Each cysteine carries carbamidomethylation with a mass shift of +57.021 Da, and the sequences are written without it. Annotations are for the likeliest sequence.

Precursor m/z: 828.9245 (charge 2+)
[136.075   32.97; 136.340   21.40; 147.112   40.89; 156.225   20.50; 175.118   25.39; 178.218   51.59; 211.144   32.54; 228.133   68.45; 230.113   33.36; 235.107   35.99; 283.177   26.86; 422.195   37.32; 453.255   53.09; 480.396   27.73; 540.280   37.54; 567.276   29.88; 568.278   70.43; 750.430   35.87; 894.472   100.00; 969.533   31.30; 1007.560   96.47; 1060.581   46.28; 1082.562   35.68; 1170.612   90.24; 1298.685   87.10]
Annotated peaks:
| m/z | ion |
|---|---|
| 147.112 | y1 +K |
| 540.280 | y4 +YMV |
| 750.430 | y6 +PI |
| 894.472 | y8 +GS |
| 1007.560 | y9 +L |
| 1170.612 | y10 +Y |
| 1298.685 | y12 +GA |
| 228.133 | b3 +AGV |
| 211.144 | int(PI) |
| 235.107 | int(AY) |
| 136.075 | imm Y |
Top candidate: AGVMGAYLGSPIYMVK - 99%
Modified residues: none | Chemical formula: C76H121N17O20S2 | Calculated mass: 1655.8415 Da | Precursor mass error: -4.3 ppm | Backbone bonds with an ion: 8 of 15 | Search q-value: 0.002 | Protein match: Solute carrier family 25 member 35 (SLC25A35, Q3KQZ1) | Protein positions: 112-127 | Taxon: Homo sapiens | Peptide ends: one end was not made by the enzyme | Stretches of unproven order: A1-V3, G5-A6, G9-S10, P11-I12, Y13-V15

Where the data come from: The sample originates from Homo sapiens. Conditions of this sample: material: retinal pigment epithelium, organelle-enriched fraction; clinical group: early AMD (Minnesota Grading System stage 2). Digestion of the proteins employed trypsin. The peptides were measured on Orbitrap Fusion Lumos.